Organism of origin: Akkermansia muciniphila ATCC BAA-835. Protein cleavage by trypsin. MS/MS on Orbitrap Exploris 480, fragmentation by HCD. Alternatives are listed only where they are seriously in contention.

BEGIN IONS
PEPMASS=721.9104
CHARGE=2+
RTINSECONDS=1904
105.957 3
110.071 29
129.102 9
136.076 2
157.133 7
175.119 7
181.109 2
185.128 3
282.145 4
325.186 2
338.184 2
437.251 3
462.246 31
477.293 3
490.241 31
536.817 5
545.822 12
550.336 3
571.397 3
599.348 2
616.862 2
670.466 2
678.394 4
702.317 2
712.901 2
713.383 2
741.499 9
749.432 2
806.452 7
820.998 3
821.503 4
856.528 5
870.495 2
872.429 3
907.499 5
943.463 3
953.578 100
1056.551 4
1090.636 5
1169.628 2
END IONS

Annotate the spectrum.
175.12 y1 | 571.40 y5 | 670.47 y6 | 741.50 y7 | 856.53 y8 | 953.58 y9 | 477.29 y9²⁺ | 1090.64 y10 | 545.82 y10²⁺ | 616.86 y12²⁺ | 282.15 b3 | 490.24 b5 | 702.32 b7 | 872.43 b9 | 943.46 b10 | 1056.55 b11 | 1169.63 b12 | 536.82 y10-H2O²⁺ | 462.25 a5 | 712.90 prec-H2O²⁺ | 110.07 imm(H)

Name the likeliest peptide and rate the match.
1. [Gln->pyro-Glu]-QVAAHPDAVALIVR (prob. 99%)
Probable second peptide in the scan: AIDTLKLEGDEATGAQIVYR (3+, m/z 721.72): 185.13 b2 | 338.18 y2 | 437.25 y3 | 550.34 y4 | 678.39 y5 | 749.43 y6 | 806.45 y7 | 907.50 y8